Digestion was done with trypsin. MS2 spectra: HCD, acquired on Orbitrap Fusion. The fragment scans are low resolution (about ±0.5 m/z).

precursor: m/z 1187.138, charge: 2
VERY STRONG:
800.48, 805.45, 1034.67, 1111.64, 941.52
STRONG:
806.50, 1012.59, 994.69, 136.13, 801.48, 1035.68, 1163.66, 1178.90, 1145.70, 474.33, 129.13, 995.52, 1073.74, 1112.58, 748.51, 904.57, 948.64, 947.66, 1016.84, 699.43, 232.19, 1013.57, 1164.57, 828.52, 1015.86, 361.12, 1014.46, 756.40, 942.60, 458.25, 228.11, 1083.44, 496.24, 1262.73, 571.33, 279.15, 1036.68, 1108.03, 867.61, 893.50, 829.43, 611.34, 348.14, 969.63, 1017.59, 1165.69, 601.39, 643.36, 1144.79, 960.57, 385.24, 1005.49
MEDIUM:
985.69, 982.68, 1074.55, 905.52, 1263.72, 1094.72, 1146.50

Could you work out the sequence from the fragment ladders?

The precursor ion (m/z 1187.138, charge 2+) has a neutral mass of 2372.261 Da.

The y ions, taken from the C-terminus, build up from water plus a proton (19.018):
y2 232.19: +213.17 = a gap that may be G + R, or N + V (this step gives no order)
y3 361.12: +128.93 = E
y4 474.33: +113.21 = L/I
y? 800.48: +326.15 = perhaps Y + Y
y? 947.66: +147.18 = F
y? 1034.67: +87.01 = S
y? 1163.66: +128.99 = E
y? 1262.73: +99.07 = V
Between the last y ion and the whole peptide (MH+): 1110.54 = an unread stretch

Starting from a proton (1.007), the b series reads from the N-terminus:
b2 228.11: +227.10 = a gap that may be A + R, or K/Q + V, or L/I + N (this step gives no order)
b4 458.25: +230.14 = a gap that may be D + D, or E + T, or M + V (this step gives no order)
b5 571.33: +113.08 = L/I
b6 699.43: +128.10 = K/Q
b7 828.52: +129.09 = E
b8 941.52: +113.00 = L/I
b9 1012.59: +71.07 = A
b10 1111.64: +99.05 = V

The steps fix (227.10 Da)(230.14 Da)L(K/Q)ELAVVESF(326.15 Da)LE(213.17 Da), where a mass stands for residues that they leave open. Any L could be I.

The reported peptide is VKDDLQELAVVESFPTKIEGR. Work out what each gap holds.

VK accounts for the 227.10 gap (calc. 227.163).
DD accounts for the 230.14 gap (calc. 230.054).
PTK accounts for the 326.15 gap (calc. 326.195).
GR accounts for the 213.17 gap (calc. 213.123).
Whole peptide: calculated 2372.259 Da, measured 2372.261.

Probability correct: 99%
Annotation: 228.11: b2, 232.19: y2, 361.12: y3, 458.25: b4, 474.33: y4, 571.33: b5, 699.43: b6, 800.48: y7, 801.48: y7 M+1, 828.52: b7, 941.52: b8, 942.60: b8 M+1, 947.66: y8, 1012.59: b9, 1013.57: b9 M+1, 1034.67: y9, 1035.68: y9 M+1, 1073.74: y19^2, 1094.72: b10-17, 1111.64: b10, 1112.58: b10 M+1, 1163.66: y10, 1164.57: y10 M+1, 1262.73: y11, 1263.72: y11 M+1